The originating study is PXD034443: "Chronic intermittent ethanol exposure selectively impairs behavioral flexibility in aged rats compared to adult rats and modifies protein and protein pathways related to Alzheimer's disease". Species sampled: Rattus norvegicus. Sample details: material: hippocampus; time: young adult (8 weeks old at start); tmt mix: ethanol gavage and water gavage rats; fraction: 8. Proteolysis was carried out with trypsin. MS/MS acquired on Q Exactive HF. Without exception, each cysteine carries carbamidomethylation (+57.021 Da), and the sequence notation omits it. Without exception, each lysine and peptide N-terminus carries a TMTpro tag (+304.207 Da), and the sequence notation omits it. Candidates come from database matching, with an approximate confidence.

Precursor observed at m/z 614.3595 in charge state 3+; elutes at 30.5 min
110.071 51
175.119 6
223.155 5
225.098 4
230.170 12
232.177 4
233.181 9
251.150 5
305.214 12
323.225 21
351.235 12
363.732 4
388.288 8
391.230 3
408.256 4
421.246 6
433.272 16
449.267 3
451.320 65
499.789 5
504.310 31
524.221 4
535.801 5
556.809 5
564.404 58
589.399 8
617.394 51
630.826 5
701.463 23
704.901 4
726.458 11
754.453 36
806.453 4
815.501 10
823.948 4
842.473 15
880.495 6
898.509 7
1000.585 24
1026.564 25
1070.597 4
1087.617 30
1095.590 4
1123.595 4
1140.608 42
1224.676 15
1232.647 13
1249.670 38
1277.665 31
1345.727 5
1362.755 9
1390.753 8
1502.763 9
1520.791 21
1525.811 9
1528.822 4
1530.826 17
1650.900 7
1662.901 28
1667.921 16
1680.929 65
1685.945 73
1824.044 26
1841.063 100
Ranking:
1. QALHSGQNHLK (0.99)
PTMs: only the fixed ones
Formula: C68[13C]14H135N21[15N]4O22
Precursor mass error: +0.1 ppm
Organism: Rattus norvegicus
Residues the ladder does not order: none
Explained peaks: [(451.320, "y_1"), (564.404, "y_2"), (701.463, "y_3"), (351.235, "y_3^2"), (815.501, "y_4"), (408.256, "y_4^2"), (1000.585, "y_6"), (1087.617, "y_7"), (1224.676, "y_8"), (704.901, "y_10^2"), (433.272, "b_1"), (504.310, "b_2"), (617.394, "b_3"), (754.453, "b_4"), (421.246, "b_5^2"), (898.509, "b_6"), (1026.564, "b_7"), (1140.608, "b_8"), (1277.665, "b_9"), (1390.753, "b_10"), (1070.597, "y_7-NH3"), (535.801, "y_7-NH3^2"), (880.495, "b_6-H2O"), (630.826, "b_9-NH3^2"), (589.399, "a_3"), (726.458, "a_4"), (1249.670, "a_9"), (1362.755, "a_10"), (1841.063, "parent"), (223.155, "internal LH-CO"), (225.098, "internal HS"), (251.150, "internal LH"), (110.071, "immonium H"), (305.214, "tag ion")]